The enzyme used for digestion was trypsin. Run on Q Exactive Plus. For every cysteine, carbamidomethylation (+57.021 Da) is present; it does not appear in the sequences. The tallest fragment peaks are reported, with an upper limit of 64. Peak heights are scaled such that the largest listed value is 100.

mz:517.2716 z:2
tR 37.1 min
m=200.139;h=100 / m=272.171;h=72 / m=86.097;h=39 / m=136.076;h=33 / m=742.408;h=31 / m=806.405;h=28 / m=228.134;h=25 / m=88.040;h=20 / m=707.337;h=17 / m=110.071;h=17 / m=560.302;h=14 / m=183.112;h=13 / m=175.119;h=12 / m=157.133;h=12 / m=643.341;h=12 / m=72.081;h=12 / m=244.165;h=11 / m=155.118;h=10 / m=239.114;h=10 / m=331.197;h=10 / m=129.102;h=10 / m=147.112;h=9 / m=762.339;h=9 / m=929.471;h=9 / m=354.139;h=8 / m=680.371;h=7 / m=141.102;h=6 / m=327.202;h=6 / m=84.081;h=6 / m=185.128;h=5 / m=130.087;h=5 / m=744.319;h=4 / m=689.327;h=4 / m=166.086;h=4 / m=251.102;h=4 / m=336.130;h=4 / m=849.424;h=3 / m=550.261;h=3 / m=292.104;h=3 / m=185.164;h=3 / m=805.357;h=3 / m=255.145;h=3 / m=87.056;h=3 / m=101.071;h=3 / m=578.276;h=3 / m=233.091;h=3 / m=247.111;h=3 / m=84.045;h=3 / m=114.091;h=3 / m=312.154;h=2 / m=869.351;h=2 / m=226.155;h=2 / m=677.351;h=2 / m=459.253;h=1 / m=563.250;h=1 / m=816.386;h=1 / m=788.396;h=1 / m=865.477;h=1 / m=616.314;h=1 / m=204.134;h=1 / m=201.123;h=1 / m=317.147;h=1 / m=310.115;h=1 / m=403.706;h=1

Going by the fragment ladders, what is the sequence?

A precursor at m/z 517.2716 with charge 2+ means a neutral mass of 1032.529 Da.

Here is the y series, read from the C-terminus and starting from water plus a proton (19.018):
y1 147.112: +128.094 = K
y2 244.165: +97.053 = P
y3 331.197: +87.032 = S
y4 459.253: +128.056 = Q
y5 560.302: +101.049 = T
y6 707.337: +147.035 = M(+15.99)
y7 806.405: +99.068 = V
Last y ion to MH+: 227.13 = tentatively A + R, or L/I + N, or Q + V, order unknown

b series, read from the N-terminus, beginning at a proton (1.007):
b2 228.134: +227.127 = tentatively A + R, or L/I + N, or Q + V, order unknown
b3 327.202: +99.068 = V

That gives <227.127>VM(+15.99)TQSPK; these steps do not settle the rest.

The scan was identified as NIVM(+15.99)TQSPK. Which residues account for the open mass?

227.127 = NI (calculated 227.127)
The peptide's calculated mass is 1032.527 Da.

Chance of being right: 0.99
Fragment matches:
mz,ion
72.081,Imm-V
84.045,Imm-Q-NH3
84.081,Imm-K-NH3
86.097,Imm-L/I
87.056,a1
101.071,Imm-Q
129.102,y1-H2O
130.087,y1-NH3
147.112,y1
200.139,a2
226.155,y2-H2O
228.134,b2
244.165,y2
247.111,int VM(+15.99)
317.147,int TQS
327.202,b3
331.197,y3
403.706,y7^2
459.253,y4
560.302,y5
643.341,y6-CH4SO
689.327,y6-H2O
707.337,y6
742.408,y7-CH4SO
788.396,y7-H2O
806.405,y7